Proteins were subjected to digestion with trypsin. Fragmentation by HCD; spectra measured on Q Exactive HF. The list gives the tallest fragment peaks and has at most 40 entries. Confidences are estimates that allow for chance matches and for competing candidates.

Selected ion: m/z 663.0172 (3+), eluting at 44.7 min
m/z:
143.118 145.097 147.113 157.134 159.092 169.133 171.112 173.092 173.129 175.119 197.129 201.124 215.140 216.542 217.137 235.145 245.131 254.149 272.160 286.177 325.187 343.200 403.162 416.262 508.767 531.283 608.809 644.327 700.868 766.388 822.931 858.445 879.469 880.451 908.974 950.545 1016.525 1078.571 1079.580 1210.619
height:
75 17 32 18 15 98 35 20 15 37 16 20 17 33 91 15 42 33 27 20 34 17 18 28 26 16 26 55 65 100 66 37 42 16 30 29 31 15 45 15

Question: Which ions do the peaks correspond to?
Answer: [(175.12, "y1 +R"), (416.26, "y4 +VAA"), (531.28, "y5 +D"), (879.47, "y8 +GYK"), (1016.53, "y9 +H"), (508.77, "y9^2"), (608.81, "y11^2 +AE"), (644.33, "y12^2 +A"), (700.87, "y13^2 +L"), (766.39, "y14^2 +M"), (822.93, "y15^2 +L"), (858.45, "y16^2 +A"), (908.97, "y17^2 +T"), (171.11, "b2 +GI"), (272.16, "b3 +T"), (343.20, "b4 +A"), (254.15, "b3-18"), (325.19, "b4-18"), (143.12, "a2"), (145.10, "internal TA-28"), (173.09, "internal TA"), (197.13, "internal IT-18"), (215.14, "internal IT"), (217.14, "internal LM-28"), (245.13, "internal LM"), (286.18, "internal ITA")]

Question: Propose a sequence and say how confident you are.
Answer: GITALMLAAEHGYKDVAAR, 0.99